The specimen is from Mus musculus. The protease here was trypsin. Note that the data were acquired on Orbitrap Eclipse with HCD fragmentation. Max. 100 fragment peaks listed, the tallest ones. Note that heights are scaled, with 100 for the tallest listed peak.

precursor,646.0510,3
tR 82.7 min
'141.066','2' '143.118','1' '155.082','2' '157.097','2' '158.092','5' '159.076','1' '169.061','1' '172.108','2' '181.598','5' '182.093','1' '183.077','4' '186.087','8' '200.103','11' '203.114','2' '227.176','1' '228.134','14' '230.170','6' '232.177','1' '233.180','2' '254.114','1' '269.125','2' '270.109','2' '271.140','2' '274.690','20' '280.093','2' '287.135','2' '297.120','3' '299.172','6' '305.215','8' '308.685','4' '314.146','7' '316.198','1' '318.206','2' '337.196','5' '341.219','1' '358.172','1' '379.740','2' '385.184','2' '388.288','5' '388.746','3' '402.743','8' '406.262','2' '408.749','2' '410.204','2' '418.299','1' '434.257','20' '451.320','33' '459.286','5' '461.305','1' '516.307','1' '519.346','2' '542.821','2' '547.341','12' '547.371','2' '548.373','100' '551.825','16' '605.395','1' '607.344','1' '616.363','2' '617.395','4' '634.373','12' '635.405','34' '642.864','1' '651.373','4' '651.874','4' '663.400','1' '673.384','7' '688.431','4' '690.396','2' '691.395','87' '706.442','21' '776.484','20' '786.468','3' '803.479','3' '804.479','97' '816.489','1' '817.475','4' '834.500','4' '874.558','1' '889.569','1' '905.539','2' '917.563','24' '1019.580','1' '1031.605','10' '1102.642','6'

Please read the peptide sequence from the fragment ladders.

The precursor sits at m/z 646.0510 with charge 3+, so the neutral mass is 1935.131 Da.

Take water plus a proton (19.018) as the start and read the y series from the C-terminus:
y1 451.320: +432.302 = K(+304.21)
y2 548.373: +97.053 = P
y3 635.405: +87.032 = S
y4 706.442: +71.037 = A
y5 834.500: +128.058 = Q
y6 905.539: +71.039 = A
y7 1019.580: +114.041 = N
Between the last y ion and the whole peptide (MH+): 916.56 = an unread stretch

b series, read from the N-terminus, starting from a proton (1.007):
b1 434.257: +433.250 = E with the terminal +304.21
b2 547.341: +113.084 = L/I
b3 634.373: +87.032 = S
b4 691.395: +57.022 = G
b5 804.479: +113.084 = L/I
b6 917.563: +113.084 = L/I
b7 1031.605: +114.042 = N
b8 1102.642: +71.037 = A

Record: peptide (tmtpro)-EISGIINAQASPK(tmtpro), matched; mass 1935.129 Da, calculated. The masses do not tell L from I, so that choice is not read from the ladders.

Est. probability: 99%
Peak assignments: 451.320 is y1, 548.373 is y2, 274.690 is y2^2, 635.405 is y3, 318.206 is y3^2, 706.442 is y4, 834.500 is y5, 905.539 is y6, 1019.580 is y7, 434.257 is b1, 547.341 is b2, 634.373 is b3, 691.395 is b4, 804.479 is b5, 917.563 is b6, 1031.605 is b7, 1102.642 is b8, 617.395 is y3-H2O, 688.431 is y4-H2O, 816.489 is y5-H2O, 817.475 is y5-NH3, 408.749 is y5-H2O^2, 616.363 is b3-H2O, 673.384 is b4-H2O, 786.468 is b5-H2O, 406.262 is a1, 519.346 is a2, 663.400 is a4, 776.484 is a5, 889.569 is a6, 141.066 is int(AS-H2O), 158.092 is int(NA-CO), 159.076 is int(AS), 172.108 is int(AQ-CO), 186.087 is int(NA), 200.103 is int(AQ), 227.176 is int(II), 228.134 is int(IN), 269.125 is int(QAS-H2O), 271.140 is int(AQA), 287.135 is int(QAS), 299.172 is int(INA), 314.146 is int(NAQ), 341.219 is int(IIN), 358.172 is int(AQAS), 385.184 is int(NAQA), 305.215 is cleaved tag